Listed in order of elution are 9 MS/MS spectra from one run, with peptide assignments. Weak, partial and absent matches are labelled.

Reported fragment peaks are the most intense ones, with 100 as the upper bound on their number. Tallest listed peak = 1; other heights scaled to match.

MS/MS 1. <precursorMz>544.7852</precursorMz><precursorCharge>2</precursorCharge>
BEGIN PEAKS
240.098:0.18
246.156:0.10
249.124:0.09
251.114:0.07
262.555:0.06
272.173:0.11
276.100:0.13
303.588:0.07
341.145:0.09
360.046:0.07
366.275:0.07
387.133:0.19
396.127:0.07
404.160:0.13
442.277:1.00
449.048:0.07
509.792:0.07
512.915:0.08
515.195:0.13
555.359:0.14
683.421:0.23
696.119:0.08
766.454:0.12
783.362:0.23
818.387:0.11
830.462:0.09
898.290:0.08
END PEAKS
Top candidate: EQM[Oxidation]QIPVAR selected as M+1
Confidence: high
Other candidates: n/a
Modified residues: oxidation on M3 | Elemental formula: C45H78N14O15S | Calculated mass: 1086.5492 Da | Backbone bonds with an ion: 5 of 8 | Order not shown by the fragments: E1-Q2, P6-V7, A8-R9
Identified fragments: y2 = 246.156; y4 = 442.277; y5 = 555.359; y6 = 683.421; y7 = 830.462; y7-CH4SO = 766.454; b2-H2O = 240.098; b3-CH4SO = 341.145; b3-H2O = 387.133; b4-H2O = 515.195; internal QM[Oxidation] = 276.100; internal QM[Oxidation]Q = 404.160

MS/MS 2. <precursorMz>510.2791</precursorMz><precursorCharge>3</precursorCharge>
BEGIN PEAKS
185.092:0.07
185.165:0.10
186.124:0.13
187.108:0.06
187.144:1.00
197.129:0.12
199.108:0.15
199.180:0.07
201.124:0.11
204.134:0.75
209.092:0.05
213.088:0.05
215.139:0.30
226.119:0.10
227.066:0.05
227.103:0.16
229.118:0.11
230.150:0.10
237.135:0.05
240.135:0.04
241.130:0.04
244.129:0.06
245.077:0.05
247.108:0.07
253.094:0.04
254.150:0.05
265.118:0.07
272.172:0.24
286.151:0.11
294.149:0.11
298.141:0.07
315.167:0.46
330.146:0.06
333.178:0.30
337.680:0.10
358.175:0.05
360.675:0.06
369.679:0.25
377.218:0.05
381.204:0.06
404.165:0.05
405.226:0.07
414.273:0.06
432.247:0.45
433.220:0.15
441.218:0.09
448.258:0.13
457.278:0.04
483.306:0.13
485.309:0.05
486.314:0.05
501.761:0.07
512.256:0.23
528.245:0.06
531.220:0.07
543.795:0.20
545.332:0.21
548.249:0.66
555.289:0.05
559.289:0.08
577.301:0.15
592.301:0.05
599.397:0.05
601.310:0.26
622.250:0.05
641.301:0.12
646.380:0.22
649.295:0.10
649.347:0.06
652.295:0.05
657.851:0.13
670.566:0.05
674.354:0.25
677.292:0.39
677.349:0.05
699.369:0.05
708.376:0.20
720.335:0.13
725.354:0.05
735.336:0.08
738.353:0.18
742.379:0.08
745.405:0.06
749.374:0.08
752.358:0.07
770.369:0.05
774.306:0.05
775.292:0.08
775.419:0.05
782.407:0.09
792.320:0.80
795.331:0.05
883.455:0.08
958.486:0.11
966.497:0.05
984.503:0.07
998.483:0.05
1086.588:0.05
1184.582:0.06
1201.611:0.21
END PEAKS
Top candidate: ITIDKD[Dehydrated]NTTIVEGK
Confidence: medium
Other candidates: ITIDKDNT[Dehydrated]TIVEGK (very low)
Too few site-determining ions to place the modification firmly.
Identified fragments, taking the likeliest candidate: y2 = 204.134; y3 = 333.178; y4 = 432.247; y5 = 545.332; y6 = 646.380; y9 = 958.486; y10 = 1086.588; y10++ = 543.795; y11 = 1201.611; y11++ = 601.310; y12++ = 657.851; y13++ = 708.376; b2 = 215.139; b7 = 782.407; b8 = 883.455; b9 = 984.503; y2-H2O = 186.124; y2-NH3 = 187.108; y3-H2O = 315.167; y11-NH3 = 1184.582; y11-H2O++ = 592.301; y13-H2O++ = 699.369; b2-H2O = 197.129; b9-H2O = 966.497; a2 = 187.144; internal ID-CO = 201.124; internal KD[Dehydrated] = 226.119; internal ID = 229.118; internal DK = 244.129

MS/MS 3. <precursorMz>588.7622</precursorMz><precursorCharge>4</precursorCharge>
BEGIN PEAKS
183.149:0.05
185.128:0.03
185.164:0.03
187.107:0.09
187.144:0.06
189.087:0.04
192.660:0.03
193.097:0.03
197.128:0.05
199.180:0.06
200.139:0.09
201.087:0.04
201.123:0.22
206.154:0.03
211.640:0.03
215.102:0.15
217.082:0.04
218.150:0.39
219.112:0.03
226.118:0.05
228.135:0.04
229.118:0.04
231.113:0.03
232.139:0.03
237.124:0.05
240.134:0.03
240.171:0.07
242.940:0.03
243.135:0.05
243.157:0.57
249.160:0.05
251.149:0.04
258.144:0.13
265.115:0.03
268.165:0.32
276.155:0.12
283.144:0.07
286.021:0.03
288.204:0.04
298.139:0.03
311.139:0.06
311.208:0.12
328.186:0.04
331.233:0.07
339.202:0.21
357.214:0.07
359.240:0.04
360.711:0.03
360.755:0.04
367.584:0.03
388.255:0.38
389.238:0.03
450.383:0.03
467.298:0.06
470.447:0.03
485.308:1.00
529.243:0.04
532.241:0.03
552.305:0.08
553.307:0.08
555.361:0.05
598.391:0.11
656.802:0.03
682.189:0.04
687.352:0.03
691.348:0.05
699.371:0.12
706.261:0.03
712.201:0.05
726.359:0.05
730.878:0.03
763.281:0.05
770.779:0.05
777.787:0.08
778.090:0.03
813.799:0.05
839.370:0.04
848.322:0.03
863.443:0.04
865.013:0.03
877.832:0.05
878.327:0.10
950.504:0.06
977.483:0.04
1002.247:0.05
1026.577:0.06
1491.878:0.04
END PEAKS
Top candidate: VDISEDENAYHLDAELPGIAK with an iron(III) ion in place of three protons (+52.911 Da); the site is not settled
Confidence: fairly high
Other candidates: n/a
Identified fragments: y2 = 218.150; y3 = 331.233; y4 = 388.255; y5 = 485.308; y5++ = 243.157; y6 = 598.391; y10 = 1026.577; y13++ = 699.371; b2 = 215.102; b3 = 328.186; b6 = 712.201; b13++ = 777.787; y2-H2O = 200.139; y2-NH3 = 201.123; a2 = 187.107; internal IA = 185.128; internal AE = 201.087; internal DI = 229.118; internal EL = 243.135; internal HL = 251.149; internal LPG = 268.165; internal PGIA = 339.202; internal YHLD = 529.243

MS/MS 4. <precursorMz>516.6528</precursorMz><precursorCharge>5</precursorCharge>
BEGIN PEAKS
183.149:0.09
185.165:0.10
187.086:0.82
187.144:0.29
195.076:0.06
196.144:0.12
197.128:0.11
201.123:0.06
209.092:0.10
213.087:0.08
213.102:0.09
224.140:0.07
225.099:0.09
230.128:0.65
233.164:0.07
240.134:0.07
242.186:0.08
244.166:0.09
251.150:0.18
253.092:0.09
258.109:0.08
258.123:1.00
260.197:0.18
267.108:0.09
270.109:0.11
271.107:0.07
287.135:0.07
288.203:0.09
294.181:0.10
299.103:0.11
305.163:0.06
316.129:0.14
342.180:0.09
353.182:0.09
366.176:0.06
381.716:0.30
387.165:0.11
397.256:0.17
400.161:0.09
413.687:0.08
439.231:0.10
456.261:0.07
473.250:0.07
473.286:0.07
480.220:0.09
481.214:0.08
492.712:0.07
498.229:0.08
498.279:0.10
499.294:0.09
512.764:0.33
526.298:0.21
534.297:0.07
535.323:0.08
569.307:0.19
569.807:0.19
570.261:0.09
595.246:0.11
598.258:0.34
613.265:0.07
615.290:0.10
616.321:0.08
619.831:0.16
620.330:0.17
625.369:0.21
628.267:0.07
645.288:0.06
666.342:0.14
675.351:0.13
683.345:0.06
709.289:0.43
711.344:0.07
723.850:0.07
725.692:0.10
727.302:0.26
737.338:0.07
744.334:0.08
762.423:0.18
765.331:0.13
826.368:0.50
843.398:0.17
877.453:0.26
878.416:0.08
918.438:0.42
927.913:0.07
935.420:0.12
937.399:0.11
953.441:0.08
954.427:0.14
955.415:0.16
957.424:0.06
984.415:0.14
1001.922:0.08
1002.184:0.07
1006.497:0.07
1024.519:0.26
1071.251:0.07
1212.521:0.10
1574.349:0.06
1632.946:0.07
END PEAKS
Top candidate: AWEPDRDNLDQTLFDHVEHLK selected as M+1
Confidence: high
Other candidates: n/a
Modified residues: none | Elemental formula: C114H168N32O37 | Calculated mass: 2577.2248 Da | Backbone bonds with an ion: 13 of 20 | Order not shown by the fragments: A1-W2, P4-N8, L9-D10, L20-K21
Identified fragments: y2 = 260.197; y3 = 397.256; y4 = 526.298; y5 = 625.369; y6 = 762.423; y6++ = 381.716; y7 = 877.453; y7++ = 439.231; y8 = 1024.519; y8++ = 512.764; y8+++ = 342.180; y9++ = 569.307; y10++ = 619.831; b2 = 258.123; b3 = 387.165; b8 = 984.415; b8++ = 492.712; b10 = 1212.521; y2-H2O = 242.186; y11-NH3++ = 675.351; b6-H2O = 737.338; b10-NH3++ = 598.258; a2 = 230.128; internal HVE = 366.176; internal FDH = 400.161; internal EPDR = 498.229; internal PDRDNL = 711.344; y9++ isotope = 569.807; y10++ isotope = 620.330

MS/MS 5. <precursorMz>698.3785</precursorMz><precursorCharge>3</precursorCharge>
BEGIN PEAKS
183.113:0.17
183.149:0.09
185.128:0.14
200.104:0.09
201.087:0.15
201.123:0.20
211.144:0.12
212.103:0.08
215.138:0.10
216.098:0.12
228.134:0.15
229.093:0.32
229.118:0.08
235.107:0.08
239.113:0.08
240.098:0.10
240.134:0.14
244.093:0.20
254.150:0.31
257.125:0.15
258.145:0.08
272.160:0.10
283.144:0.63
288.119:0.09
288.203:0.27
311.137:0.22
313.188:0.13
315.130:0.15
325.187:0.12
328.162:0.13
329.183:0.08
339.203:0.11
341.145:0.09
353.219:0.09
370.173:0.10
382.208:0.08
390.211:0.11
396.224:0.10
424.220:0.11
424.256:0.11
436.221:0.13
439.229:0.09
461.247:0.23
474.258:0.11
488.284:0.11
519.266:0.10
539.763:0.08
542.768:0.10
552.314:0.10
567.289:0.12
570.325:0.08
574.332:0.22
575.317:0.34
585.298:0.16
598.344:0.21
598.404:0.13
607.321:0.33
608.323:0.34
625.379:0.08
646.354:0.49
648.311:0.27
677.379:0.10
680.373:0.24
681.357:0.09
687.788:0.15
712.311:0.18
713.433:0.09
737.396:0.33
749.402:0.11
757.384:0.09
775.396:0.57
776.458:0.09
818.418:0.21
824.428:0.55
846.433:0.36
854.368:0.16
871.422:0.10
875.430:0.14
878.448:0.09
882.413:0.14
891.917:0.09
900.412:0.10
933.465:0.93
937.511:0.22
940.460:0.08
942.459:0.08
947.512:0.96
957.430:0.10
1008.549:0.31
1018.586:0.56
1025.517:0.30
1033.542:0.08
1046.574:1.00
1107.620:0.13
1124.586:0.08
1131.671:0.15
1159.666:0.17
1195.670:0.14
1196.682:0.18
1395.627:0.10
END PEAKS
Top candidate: RPLFYVGGGVISAEASAELR selected as M+1
Confidence: high
Other candidates: n/a
Modified residues: none | Elemental formula: C94H150N26O28 | Calculated mass: 2091.1113 Da | Backbone bonds with an ion: 10 of 19 | Order not shown by the fragments: R1-Y5, V6-G9, A17-E18, L19-R20
Identified fragments: y2 = 288.203; y4 = 488.284; y5 = 575.317; y6 = 646.354; y7 = 775.396; y8 = 846.433; y9 = 933.465; b5 = 677.379; b9 = 947.512; b9++ = 474.258; b10 = 1046.574; b11 = 1159.666; y7-H2O = 757.384; a10 = 1018.586; a11 = 1131.671; internal ISA-H2O = 254.150; internal ISA = 272.160; internal SAE = 288.119

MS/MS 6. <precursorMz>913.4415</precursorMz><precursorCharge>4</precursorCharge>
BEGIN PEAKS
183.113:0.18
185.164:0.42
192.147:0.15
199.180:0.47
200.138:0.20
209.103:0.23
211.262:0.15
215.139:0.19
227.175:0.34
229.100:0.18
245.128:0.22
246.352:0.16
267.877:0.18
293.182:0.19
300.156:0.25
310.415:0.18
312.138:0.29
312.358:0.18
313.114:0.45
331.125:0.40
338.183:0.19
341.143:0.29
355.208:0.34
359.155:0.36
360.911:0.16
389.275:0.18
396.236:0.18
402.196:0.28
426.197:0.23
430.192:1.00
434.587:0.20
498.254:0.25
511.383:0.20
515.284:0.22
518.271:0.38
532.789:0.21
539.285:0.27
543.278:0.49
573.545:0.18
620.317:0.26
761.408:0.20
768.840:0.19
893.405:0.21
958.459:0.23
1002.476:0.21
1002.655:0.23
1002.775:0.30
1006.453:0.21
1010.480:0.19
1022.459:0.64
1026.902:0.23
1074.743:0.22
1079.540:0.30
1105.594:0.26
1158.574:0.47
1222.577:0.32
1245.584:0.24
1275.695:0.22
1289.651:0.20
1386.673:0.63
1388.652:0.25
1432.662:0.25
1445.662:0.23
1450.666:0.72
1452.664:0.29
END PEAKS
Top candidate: SGVDAILVGDSASNVFAGHSTTLPMTVDEM[Oxidation]IYHAK selected as M+1
Confidence: very low
Other candidates: SGVDAILVGDSASN[Deamidated]VFAGHSTTLPMTVDEM[Oxidation]IYHAK (very low)
Deamidation and a 13C precursor both add about 1 Da.
Identified fragments, taking the likeliest candidate: y3 = 355.208; y4 = 518.271; y8 = 1022.459; y10 = 1222.577; y12 = 1450.666; b4 = 359.155; b5 = 430.192; b6 = 543.278; y2-H2O = 200.138; y3-NH3 = 338.183; y8-CH4SO = 958.459; y10-CH4SO = 1158.574; y12-CH4SO = 1386.673; y12-H2O = 1432.662; b4-H2O = 341.143; a5 = 402.196; a6 = 515.284; internal DAI = 300.156; internal GDSA = 331.125

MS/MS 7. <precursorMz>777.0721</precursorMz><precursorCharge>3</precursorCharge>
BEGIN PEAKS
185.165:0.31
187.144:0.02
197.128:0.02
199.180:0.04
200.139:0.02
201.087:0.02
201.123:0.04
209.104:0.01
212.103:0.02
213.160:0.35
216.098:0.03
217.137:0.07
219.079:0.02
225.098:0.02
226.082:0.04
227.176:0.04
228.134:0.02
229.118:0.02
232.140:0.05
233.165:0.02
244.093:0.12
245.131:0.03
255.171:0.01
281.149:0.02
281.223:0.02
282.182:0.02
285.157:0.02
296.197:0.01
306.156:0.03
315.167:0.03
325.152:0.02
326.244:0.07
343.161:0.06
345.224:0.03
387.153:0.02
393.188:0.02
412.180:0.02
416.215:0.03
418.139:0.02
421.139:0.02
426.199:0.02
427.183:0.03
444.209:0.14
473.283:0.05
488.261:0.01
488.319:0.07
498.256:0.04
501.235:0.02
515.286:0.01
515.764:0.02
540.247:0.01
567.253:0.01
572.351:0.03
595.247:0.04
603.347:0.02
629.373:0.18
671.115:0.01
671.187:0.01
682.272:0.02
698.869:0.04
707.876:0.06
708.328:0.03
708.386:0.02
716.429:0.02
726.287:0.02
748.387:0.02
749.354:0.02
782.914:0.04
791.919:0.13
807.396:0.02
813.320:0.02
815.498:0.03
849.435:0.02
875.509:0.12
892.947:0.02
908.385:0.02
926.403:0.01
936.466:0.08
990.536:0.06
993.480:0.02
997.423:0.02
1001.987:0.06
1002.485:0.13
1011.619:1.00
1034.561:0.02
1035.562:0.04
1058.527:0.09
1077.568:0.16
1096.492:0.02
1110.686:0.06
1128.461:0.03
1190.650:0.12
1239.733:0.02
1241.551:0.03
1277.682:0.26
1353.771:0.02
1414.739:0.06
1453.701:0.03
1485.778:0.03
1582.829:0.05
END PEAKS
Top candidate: VLIMSSDPAHSLSDVFGVQIGR selected as M+1
Confidence: high
Other candidates: n/a
Modified residues: none | Elemental formula: C102H166N28O32S | Calculated mass: 2327.1944 Da | Backbone bonds with an ion: 18 of 21 | Order not shown by the fragments: V1-L2, V15-F16, G21-R22
Identified fragments: y2 = 232.140; y3 = 345.224; y4 = 473.283; y5 = 572.351; y6 = 629.373; y8 = 875.509; y9 = 990.536; y10 = 1077.568; y11 = 1190.650; y12 = 1277.682; y13 = 1414.739; y13++ = 707.876; y14 = 1485.778; y15 = 1582.829; y15++ = 791.919; y16++ = 849.435; y17++ = 892.947; y18++ = 936.466; y19++ = 1001.987; y20++ = 1058.527; b2 = 213.160; b3 = 326.244; b14 = 1453.701; y13-H2O++ = 698.869; y15-H2O++ = 782.914; y19-NH3++ = 993.480; a2 = 185.165; internal LI-CO = 199.180; internal VQ-CO = 200.139; internal SL = 201.123; internal AH = 209.104; internal IM-CO = 217.137; internal MS = 219.079; internal HS = 225.098; internal LI = 227.176; internal VQ = 228.134; internal IM = 245.131; internal GVQ = 285.157; internal PAH = 306.156; internal SSDP = 387.153; internal PAHS = 393.188; internal MSSD = 421.139; y19++ isotope = 1002.485

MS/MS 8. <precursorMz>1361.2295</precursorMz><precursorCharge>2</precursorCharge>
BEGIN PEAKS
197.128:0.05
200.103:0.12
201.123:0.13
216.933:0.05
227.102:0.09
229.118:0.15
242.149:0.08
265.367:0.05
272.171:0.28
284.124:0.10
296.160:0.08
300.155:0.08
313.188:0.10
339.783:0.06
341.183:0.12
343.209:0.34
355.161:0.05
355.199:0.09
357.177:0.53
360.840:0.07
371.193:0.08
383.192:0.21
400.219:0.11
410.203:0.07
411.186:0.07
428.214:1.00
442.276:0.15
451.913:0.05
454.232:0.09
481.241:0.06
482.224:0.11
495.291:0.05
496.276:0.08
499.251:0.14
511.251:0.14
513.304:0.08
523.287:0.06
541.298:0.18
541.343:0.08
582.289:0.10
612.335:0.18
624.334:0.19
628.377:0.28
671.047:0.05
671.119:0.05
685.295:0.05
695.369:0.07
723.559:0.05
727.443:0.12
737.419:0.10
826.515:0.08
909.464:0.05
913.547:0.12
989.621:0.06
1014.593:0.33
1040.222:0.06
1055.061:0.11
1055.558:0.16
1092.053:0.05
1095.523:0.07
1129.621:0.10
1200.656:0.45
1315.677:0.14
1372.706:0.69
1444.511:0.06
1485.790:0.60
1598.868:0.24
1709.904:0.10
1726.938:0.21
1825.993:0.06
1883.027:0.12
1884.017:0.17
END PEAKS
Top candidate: DLQAIAPEGVQILGDADTSVVSVVAPR selected as M+1
Confidence: high
Other candidates: n/a
Modified residues: none | Elemental formula: C118H198N32O41 | Calculated mass: 2719.4392 Da | Backbone bonds with an ion: 23 of 26 | Order not shown by the fragments: D1-L2, P7-E8, P26-R27
Identified fragments: y2 = 272.171; y3 = 343.209; y4 = 442.276; y5 = 541.343; y6 = 628.377; y7 = 727.443; y8 = 826.515; y9 = 913.547; y10 = 1014.593; y11 = 1129.621; y12 = 1200.656; y13 = 1315.677; y14 = 1372.706; y15 = 1485.790; y16 = 1598.868; y17 = 1726.938; y18 = 1825.993; y19 = 1883.027; y21++ = 1055.061; b2 = 229.118; b3 = 357.177; b4 = 428.214; b5 = 541.298; b6 = 612.335; y17-NH3 = 1709.904; b4-H2O = 410.203; b4-NH3 = 411.186; b5-H2O = 523.287; a2 = 201.123; a4 = 400.219; a5 = 513.304; internal QA = 200.103; internal PE = 227.102; internal LQ = 242.149; internal PEG = 284.124; internal LQA = 313.188; internal APEG = 355.161; internal PEGV = 383.192; internal PEGVQ = 511.251; internal PEGVQI = 624.334; y21++ isotope = 1055.558; y19 isotope = 1884.017

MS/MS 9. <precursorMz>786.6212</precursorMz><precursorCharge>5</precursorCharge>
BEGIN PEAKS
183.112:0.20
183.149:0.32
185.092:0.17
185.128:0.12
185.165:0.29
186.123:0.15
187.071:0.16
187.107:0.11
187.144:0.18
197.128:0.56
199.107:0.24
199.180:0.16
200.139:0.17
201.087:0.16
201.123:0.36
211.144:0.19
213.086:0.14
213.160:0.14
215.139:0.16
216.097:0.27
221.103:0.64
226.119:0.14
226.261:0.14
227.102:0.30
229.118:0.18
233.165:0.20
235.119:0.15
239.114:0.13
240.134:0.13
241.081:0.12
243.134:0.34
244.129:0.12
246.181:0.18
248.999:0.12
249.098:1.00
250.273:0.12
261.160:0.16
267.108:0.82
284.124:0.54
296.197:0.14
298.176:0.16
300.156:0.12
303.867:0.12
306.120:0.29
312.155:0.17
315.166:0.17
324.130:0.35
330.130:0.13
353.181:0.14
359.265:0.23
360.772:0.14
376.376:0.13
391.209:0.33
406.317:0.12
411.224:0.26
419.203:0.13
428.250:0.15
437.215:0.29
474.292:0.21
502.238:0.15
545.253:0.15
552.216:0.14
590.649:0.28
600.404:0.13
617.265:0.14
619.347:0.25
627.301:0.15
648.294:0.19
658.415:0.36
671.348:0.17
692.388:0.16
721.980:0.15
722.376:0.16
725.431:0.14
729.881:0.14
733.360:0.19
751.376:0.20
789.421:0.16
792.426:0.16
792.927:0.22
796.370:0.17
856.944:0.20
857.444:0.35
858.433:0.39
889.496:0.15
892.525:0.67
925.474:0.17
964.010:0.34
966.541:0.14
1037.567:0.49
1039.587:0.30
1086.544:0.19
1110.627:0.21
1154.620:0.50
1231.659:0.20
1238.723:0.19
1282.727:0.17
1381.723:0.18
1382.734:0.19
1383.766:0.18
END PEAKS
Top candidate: EHGITNVLALRGDKPADITTLEEATKDFPHAIDLVK selected as M+1
Confidence: fairly high
Other candidates: n/a
Modified residues: none | Elemental formula: C174H283N47O56 | Calculated mass: 3927.0742 Da | Backbone bonds with an ion: 16 of 35 | Order not shown by the fragments: E1-H2, T5-V7, L8-T19, T20-L21, E23-A24, P29-H30, A31-I32, V35-K36
Identified fragments: y2 = 246.181; y3 = 359.265; y4 = 474.292; y6 = 658.415; y8 = 892.525; y8+++ = 298.176; y9 = 1039.587; y10 = 1154.620; y11 = 1282.727; y11+++ = 428.250; y12 = 1383.766; y12++ = 692.388; y14++ = 792.426; y15++ = 856.944; y17++ = 964.010; b2 = 267.108; b3 = 324.130; b4 = 437.215; b7 = 751.376; b2-H2O = 249.098; b3-H2O = 306.120; b4-H2O = 419.203; b7-H2O = 733.360; b15-NH3++ = 792.927; a2 = 239.114; internal PAD = 284.124; internal ADI = 300.156; internal TNV = 315.166; internal EEA = 330.130; y15++ isotope = 857.444

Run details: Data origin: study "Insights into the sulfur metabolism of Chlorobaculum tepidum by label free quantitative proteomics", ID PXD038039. Taxon: Chlorobaculum tepidum TLS. The sample: material: whole cell lysate; time: 20 hours post incubation. Peptides were produced with trypsin as the protease. Fragmentation technique: HCD.